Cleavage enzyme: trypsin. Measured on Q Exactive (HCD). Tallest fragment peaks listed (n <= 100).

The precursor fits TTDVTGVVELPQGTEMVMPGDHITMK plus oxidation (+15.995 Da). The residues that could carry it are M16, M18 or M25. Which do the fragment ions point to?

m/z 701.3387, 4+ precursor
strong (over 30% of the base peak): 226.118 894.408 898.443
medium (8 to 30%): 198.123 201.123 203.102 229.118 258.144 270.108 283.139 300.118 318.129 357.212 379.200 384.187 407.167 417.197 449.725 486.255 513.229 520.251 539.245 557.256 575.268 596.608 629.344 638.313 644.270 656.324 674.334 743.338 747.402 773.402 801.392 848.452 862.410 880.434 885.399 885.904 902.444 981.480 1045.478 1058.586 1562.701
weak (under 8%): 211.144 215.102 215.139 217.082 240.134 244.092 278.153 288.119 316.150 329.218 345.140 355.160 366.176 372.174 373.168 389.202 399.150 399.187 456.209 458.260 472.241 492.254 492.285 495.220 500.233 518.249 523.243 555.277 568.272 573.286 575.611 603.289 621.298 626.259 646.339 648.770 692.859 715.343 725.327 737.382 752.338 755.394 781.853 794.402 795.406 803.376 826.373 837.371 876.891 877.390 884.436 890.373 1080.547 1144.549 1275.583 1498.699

The site is M18, and the peptide is written TTDVTGVVELPQGTEMVM(ox)PGDHITMK. M18 accounts for y9^2+ at 523.243, y9 at 1045.478 and y10 at 1144.549, which M16 cannot do. Agreement with y3 at 379.200, y5 at 629.344 and y8 at 898.443 is found for M18 but not for M25.

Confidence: 0.99
Ions assigned:
898.443 y8
894.408 y16^2+
226.118 int(PQ)
674.334 b7
229.118 int(VE)
379.200 y3
318.129 b3
575.268 b6
644.270 int(PQGTEM)
1045.478 y9
656.324 b7-H2O
629.344 y5
449.725 y8^2+
862.410 y16-CH4SO^2+
513.229 int(PQGTE)
300.118 b3-H2O
773.402 b8
902.444 b9
258.144 int(VTG)
203.102 b2
520.251 int(PGDHI)
981.480 y9-CH4SO
557.256 b6-H2O
283.139 int(PQG)
417.197 b4
201.123 int(VT)
885.904 y16-NH3^2+
357.212 int(VTGV)
880.434 y8-H2O
407.167 int(PGDH)
596.608 y16^3+
801.392 y7
198.123 int(PQ-CO)
885.399 y16-H2O^2+
270.108 int(PGD)
1562.701 y14
384.187 int(PQGT)
278.153 y2
646.339 a7
1144.549 y10
366.176 int(DHI)
389.202 a4
884.436 b9-H2O
1080.547 y10-CH4SO
621.298 int(PGDHIT)
492.285 y4
523.243 y9^2+
781.853 y14^2+
755.394 b8-H2O
215.139 int(IT)
316.150 int(TDV)
211.144 int(LP)
288.119 int(GTE)
1498.699 y14-CH4SO
399.187 b4-H2O
1275.583 y11
373.168 int(DVTG)
837.371 y15-NH3^2+
518.249 b5
215.102 int(DV)
240.134 int(VTG-H2O)
500.233 b5-H2O
217.082 int(TD)